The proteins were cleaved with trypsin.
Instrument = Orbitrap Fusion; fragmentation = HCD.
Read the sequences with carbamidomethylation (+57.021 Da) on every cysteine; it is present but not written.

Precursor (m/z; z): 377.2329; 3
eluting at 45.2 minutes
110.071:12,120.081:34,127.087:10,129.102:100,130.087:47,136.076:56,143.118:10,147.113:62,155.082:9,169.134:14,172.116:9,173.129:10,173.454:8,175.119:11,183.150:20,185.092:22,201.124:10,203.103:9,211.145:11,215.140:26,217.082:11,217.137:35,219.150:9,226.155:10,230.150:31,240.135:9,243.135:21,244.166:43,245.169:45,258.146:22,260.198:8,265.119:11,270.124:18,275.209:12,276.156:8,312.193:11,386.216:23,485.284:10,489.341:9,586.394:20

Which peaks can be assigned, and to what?
147.11 y1, 275.21 y2, 489.34 y4, 586.39 y5, 243.14 b2, 129.10 y1-H2O, 130.09 y1-NH3, 215.14 a2, 312.19 internal PIT

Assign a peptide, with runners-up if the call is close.
1. LETTVPITKK (almost certain)